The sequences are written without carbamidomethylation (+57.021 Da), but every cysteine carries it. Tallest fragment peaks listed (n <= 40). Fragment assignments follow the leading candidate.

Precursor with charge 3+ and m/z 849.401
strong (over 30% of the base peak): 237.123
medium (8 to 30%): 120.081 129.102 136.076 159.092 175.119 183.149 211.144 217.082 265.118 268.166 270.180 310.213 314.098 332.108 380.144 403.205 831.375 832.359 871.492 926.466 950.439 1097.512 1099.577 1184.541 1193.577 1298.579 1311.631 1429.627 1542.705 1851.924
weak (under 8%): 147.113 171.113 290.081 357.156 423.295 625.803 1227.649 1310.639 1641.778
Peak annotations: y1 (147.113) | y8 (950.439) | y9 (1097.512) | y10 (1184.541) | y11 (1298.579) | y12 (1429.627) | y13 (1542.705) | y14 (1641.778) | y16 (1851.924) | y16^2 (926.466) | b2 (265.118) | b3 (380.144) | y1-H2O (129.102) | b10-H2O (1099.577) | a2 (237.123) | internal-PL-CO (183.149) | internal-PL (211.144) | internal-DT (217.082) | internal-VPL (310.213) | internal-DTD-H2O (314.098) | internal-DTD (332.108) | internal-PLVL (423.295) | imm F (120.081) | imm Y (136.076)
Sequence: TYDTDVPLVLMNSFNTDEDTKK
Estimated confidence: confident, 99%
Alternatives: nothing close
Molecular formula: C110H172N26O41S
Calculated mass: 2545.1894 Da
Intensity explained: 73%
Protein match: UTP--glucose-1-phosphate uridylyltransferase (UGP2, Q07130)
Neutral mass: 2545.181 Da
Residues whose order the peaks leave open: T1-Y2, T4-V6, P7-L8, N15-K21

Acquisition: The sample was prepared from Bos taurus. Recorded for this sample: strain: Holstein; material: rumen epithelium. Cleavage enzyme: trypsin. These are HCD spectra acquired on Q Exactive HF.